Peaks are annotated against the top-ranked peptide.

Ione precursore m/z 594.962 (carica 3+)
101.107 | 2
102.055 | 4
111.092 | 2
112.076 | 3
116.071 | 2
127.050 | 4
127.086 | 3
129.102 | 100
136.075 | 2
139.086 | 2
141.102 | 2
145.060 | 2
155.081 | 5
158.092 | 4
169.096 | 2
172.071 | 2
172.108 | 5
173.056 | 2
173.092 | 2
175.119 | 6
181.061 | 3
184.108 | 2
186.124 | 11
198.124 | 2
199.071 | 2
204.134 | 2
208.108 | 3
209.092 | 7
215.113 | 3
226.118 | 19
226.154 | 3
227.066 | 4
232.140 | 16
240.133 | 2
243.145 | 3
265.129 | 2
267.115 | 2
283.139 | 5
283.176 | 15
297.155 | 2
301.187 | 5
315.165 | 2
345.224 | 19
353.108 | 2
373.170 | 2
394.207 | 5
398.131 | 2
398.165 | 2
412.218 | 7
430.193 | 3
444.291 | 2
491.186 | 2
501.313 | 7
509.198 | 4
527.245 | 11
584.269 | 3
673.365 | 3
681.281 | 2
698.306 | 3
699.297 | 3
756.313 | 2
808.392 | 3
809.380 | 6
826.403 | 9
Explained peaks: E immonium = 102.055, y1-17 = 158.092, y1 = 175.119, y2-17 = 215.113, y2 = 232.140, b5-17 = 584.269, b8-18 = 808.392, b8-17 = 809.380, b8 = 826.403
Leading candidate: SREDLAGPDIGASPQGGR, probability 30%
Measured neutral mass: 1781.864 Da

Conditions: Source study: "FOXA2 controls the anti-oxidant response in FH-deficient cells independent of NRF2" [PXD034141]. Organism(s): Mus musculus. Recorded for this sample: strain: Fh1-/- clone 1 cell line; material: cells; genotype: Fh1 knockout; treatment: normal IgG pull-down; time: 48 hours culture; extract: RIME immunoprecipitation, on-bead tryptic digest. The peptides result from digestion with trypsin. Spectra were recorded on Q Exactive HF using HCD fragmentation.